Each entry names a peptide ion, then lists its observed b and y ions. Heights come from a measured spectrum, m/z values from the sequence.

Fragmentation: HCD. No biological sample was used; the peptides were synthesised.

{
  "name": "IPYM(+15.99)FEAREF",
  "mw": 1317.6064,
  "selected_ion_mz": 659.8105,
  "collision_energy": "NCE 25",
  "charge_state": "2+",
  "mz": [211.144, 374.207, 451.230, 512.750, 521.243, 522.267, 554.742, 577.271, 603.268, 651.310, 797.354, 798.378, 945.413, 1108.477, 1205.530],
  "intensity": [6, 2, 2, 1, 3, 6, 7, 5, 100, 7, 2, 12, 9, 12, 6],
  "annotation": ["b2", "b3", "y3", "b8^2+", "b4", "y4", "y8^2+", "b9^2+", "y9^2+", "y5", "b6", "y6", "y7", "y8", "y9"]
}

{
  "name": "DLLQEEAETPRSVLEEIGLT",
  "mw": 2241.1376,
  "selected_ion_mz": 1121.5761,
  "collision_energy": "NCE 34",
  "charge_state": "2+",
  "mz": [120.066, 229.118, 233.150, 290.171, 342.202, 403.255, 470.261, 532.298, 599.304, 685.333, 728.346, 734.868, 791.410, 799.383, 855.931, 920.452, 928.426, 1029.474, 1116.626, 1213.679, 1314.726, 1369.659, 1443.769, 1468.728, 1514.806],
  "intensity": [6, 100, 16, 5, 54, 11, 21, 3, 25, 5, 14, 2, 4, 11, 3, 2, 8, 7, 2, 25, 10, 2, 3, 1, 1],
  "annotation": ["y1", "b2", "y2", "y3", "b3", "y4", "b4", "y5", "b5", "b12^2+", "b6", "b13^2+", "b14^2+", "b7", "b15^2+", "b16^2+", "b8", "b9", "y10", "y11", "y12", "b12", "y13", "b13", "y14"]
}

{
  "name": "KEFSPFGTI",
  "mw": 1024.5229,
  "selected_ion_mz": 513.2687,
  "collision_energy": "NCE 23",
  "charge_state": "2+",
  "mz": [132.102, 233.150, 258.145, 290.171, 295.153, 368.687, 397.198, 405.213, 437.239, 447.721, 492.245, 534.292, 589.298, 621.324, 736.366, 768.393, 793.388, 894.436],
  "intensity": [68, 69, 5, 25, 4, 4, 11, 31, 3, 27, 34, 44, 10, 23, 90, 3, 99, 100],
  "annotation": ["y1", "y2", "b2", "y3", "b5^2+", "b6^2+", "b7^2+", "b3", "y4", "b8^2+", "b4", "y5", "b5", "y6", "b6", "y7", "b7", "b8"]
}

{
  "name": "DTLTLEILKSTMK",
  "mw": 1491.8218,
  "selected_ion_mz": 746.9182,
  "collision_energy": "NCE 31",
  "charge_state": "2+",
  "mz": [147.113, 217.082, 278.153, 330.166, 379.201, 431.214, 466.233, 475.273, 531.815, 544.298, 582.339, 594.328, 638.881, 673.340, 689.405, 707.412, 786.424, 820.496, 899.508, 949.539, 1062.623, 1114.635, 1163.670, 1276.755],
  "intensity": [30, 46, 15, 24, 12, 39, 38, 3, 12, 8, 43, 45, 44, 22, 16, 45, 13, 51, 3, 100, 70, 3, 69, 11],
  "annotation": ["y1", "b2", "y2", "b3", "y3", "b4", "y4", "y8^2+", "y9^2+", "b5", "y10^2+", "y5", "y11^2+", "b6", "y12^2+", "y6", "b7", "y7", "b8", "y8", "y9", "b10", "y10", "y11"]
}

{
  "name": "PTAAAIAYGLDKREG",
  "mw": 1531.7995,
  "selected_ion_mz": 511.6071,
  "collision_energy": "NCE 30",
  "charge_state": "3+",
  "mz": [181.095, 199.108, 245.143, 270.145, 302.656, 341.182, 359.198, 361.183, 387.709, 412.219, 469.241, 489.278, 504.759, 525.303, 561.301, 596.340, 596.820, 604.305, 632.338, 664.870, 667.857, 717.389, 718.381, 774.410, 937.474, 1008.511, 1121.595],
  "intensity": [11, 26, 4, 13, 3, 8, 8, 3, 18, 17, 25, 35, 27, 18, 17, 14, 24, 25, 41, 3, 87, 14, 100, 57, 42, 40, 10],
  "annotation": ["y3^2+", "b2", "y4^2+", "b3", "y5^2+", "b4", "y6^2+", "y3", "y7^2+", "b5", "y8^2+", "y4", "y9^2+", "b6", "y10^2+", "b7", "y11^2+", "y5", "y12^2+", "b13^2+", "y13^2+", "y6", "y14^2+", "y7", "y8", "y9", "y10"]
}

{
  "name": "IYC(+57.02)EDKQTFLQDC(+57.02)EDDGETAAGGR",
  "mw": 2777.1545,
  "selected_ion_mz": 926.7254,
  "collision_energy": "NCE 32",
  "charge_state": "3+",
  "mz": [175.119, 232.140, 277.155, 289.162, 360.199, 431.236, 437.185, 519.732, 532.284, 566.228, 593.266, 619.241, 661.326, 681.255, 718.348, 740.784, 809.350, 833.375, 851.366, 937.408, 948.402, 1038.456, 1049.461, 1059.425, 1077.444, 1106.974, 1171.495, 1185.525, 1237.475, 1251.511, 1298.609, 1333.042, 1352.502, 1426.667, 1480.561, 1541.694, 1593.645],
  "intensity": [13, 10, 31, 50, 46, 32, 20, 5, 62, 4, 4, 3, 12, 10, 100, 6, 7, 65, 3, 18, 89, 22, 7, 16, 52, 3, 4, 27, 50, 14, 14, 5, 66, 3, 20, 5, 8],
  "annotation": ["y1", "y2", "b2", "y3", "y4", "y5", "b3", "b8^2+", "y6", "b4", "b9^2+", "y12^2+", "y7", "b5", "y8", "y14^2+", "b6", "y9", "b13^2+", "b7", "y10", "b8", "y19^2+", "b17^2+", "y11", "y20^2+", "y21^2+", "b9", "y12", "y22^2+", "b10", "y23^2+", "y13", "b11", "y14", "b12", "y15"]
}

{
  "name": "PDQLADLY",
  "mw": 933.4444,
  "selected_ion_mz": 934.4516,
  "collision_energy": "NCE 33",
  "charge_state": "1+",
  "mz": [213.087, 295.165, 341.146, 454.230, 525.267, 640.294, 753.378],
  "intensity": [18, 1, 100, 28, 18, 38, 5],
  "annotation": ["b2", "y2", "b3", "b4", "b5", "b6", "b7"]
}

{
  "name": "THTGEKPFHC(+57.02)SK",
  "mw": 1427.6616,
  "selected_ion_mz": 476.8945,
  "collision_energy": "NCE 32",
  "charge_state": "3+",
  "mz": [147.113, 234.145, 239.114, 327.664, 340.162, 376.190, 388.181, 394.175, 452.229, 526.226, 531.234, 545.261, 595.785, 664.314, 678.303, 775.356, 903.451],
  "intensity": [41, 16, 100, 35, 14, 6, 32, 29, 17, 11, 42, 22, 70, 7, 21, 81, 10],
  "annotation": ["y1", "y2", "b2", "b6^2+", "b3", "b7^2+", "y6^2+", "y3", "y7^2+", "b5", "y4", "y9^2+", "y10^2+", "y11^2+", "y5", "y6", "y7"]
}

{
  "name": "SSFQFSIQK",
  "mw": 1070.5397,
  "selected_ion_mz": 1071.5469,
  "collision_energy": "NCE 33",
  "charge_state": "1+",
  "mz": [147.113, 175.071, 275.171, 322.140, 388.255, 450.198, 475.287, 597.267, 622.356, 684.299, 750.414, 797.383, 897.483, 925.441, 984.515],
  "intensity": [11, 7, 71, 34, 47, 98, 100, 54, 73, 27, 18, 9, 18, 6, 6],
  "annotation": ["y1", "b2", "y2", "b3", "y3", "b4", "y4", "b5", "y5", "b6", "y6", "b7", "y7", "b8", "y8"]
}

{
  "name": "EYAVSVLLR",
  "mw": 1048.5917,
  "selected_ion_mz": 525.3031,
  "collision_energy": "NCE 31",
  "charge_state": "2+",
  "mz": [175.119, 288.203, 293.113, 343.732, 364.150, 401.287, 500.355, 587.388, 686.456, 757.493, 920.556],
  "intensity": [7, 6, 13, 2, 10, 15, 15, 100, 31, 44, 1],
  "annotation": ["y1", "y2", "b2", "y6^2+", "b3", "y3", "y4", "y5", "y6", "y7", "y8"]
}

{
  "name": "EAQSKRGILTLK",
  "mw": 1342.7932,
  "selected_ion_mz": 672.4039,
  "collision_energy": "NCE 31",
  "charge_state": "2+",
  "mz": [147.113, 201.087, 260.197, 329.146, 361.245, 435.743, 474.329, 542.809, 572.364, 599.351, 607.883, 700.374, 800.535, 870.479, 928.630, 983.563, 1015.662, 1084.611, 1197.695],
  "intensity": [100, 10, 60, 9, 43, 9, 18, 26, 24, 59, 35, 10, 13, 12, 10, 44, 18, 17, 35],
  "annotation": ["y1", "b2", "y2", "b3", "y3", "b8^2+", "y4", "b10^2+", "y10^2+", "b11^2+", "y11^2+", "b6", "y7", "b8", "y8", "b9", "y9", "b10", "b11"]
}